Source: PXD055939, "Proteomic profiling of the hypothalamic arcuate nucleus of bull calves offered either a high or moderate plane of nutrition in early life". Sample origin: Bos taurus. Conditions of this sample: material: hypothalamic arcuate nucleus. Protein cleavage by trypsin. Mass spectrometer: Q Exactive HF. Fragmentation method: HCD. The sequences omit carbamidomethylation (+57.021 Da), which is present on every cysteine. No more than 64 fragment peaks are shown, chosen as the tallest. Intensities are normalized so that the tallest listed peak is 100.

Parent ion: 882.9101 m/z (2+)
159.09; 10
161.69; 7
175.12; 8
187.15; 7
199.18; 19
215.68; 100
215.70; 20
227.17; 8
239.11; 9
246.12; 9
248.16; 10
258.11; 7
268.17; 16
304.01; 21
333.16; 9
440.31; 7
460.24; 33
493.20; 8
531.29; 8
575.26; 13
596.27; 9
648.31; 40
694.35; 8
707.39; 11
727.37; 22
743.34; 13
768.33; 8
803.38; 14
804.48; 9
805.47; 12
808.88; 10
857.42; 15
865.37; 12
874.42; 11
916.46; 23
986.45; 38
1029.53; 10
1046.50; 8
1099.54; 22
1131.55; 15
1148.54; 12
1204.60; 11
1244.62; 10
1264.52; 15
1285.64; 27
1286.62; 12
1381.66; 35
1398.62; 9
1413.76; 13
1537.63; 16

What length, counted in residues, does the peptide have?
Length: 13 residues.

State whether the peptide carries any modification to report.
Yes - oxidation on M4.

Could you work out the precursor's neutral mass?
1763.806 Da, which is the difference m/z − 1.00728 multiplied by 2.

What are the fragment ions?
986.45 y7+
1285.64 y9+
1099.54 y8+
857.42 y6+
159.09 imm W
333.16 b3+
531.29 y4+
175.12 y1+
694.35 y5+

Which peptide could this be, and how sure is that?
#1 FANM(ox)WLEYYNLER | secure, 99%

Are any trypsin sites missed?
Missed sites: 0.

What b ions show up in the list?
b3.

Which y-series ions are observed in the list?
y1, y4, y5, y6, y7, y8 and y9.

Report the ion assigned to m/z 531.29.
The ion at m/z 531.29 is y4+, corresponding to the last 4 residues (NLER), charge 1+.